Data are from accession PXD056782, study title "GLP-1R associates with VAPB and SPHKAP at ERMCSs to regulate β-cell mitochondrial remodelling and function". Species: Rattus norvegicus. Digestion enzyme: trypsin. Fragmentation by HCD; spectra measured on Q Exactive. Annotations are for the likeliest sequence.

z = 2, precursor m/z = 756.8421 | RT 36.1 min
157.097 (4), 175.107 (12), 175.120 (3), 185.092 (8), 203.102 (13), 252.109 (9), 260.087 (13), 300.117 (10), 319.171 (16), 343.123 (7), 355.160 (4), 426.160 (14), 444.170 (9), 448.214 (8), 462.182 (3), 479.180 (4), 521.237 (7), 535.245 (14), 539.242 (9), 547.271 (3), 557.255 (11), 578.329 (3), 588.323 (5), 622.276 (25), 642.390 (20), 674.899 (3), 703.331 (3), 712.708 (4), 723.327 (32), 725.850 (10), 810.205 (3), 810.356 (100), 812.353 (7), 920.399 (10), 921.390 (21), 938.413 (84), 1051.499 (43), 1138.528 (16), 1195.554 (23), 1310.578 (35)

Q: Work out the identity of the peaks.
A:
ion	m/z
y1 +R	175.120
y3 +GS	319.171
y4 +E	448.214
y5 +S	535.245
y6 +S	622.276
y7 +T	723.327
y8 +S	810.356
y9 +Q	938.413
y10 +L	1051.499
y11 +S	1138.528
y12 +G	1195.554
y13 +D	1310.578
b2 +TT	203.102
b5 +DGS	462.182
b7 +LQ	703.331
y9-H2O	920.399
y9-NH3	921.390
b2-H2O	185.092
b3-H2O	300.117
b5-H2O	444.170
b6-H2O	557.255
a2	175.107
int. DGS	260.087

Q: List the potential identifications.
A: TTDGSLQSTSSEGSR
Certainty: 99%

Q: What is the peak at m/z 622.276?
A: The ion at m/z 622.276 is y6, corresponding to the last 6 residues (SSEGSR), charge 1+.

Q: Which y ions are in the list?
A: y1, y3, y4, y5, y6, y7, y8, y9, y10, y11, y12 and y13.

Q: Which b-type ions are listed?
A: b2, b5 and b7.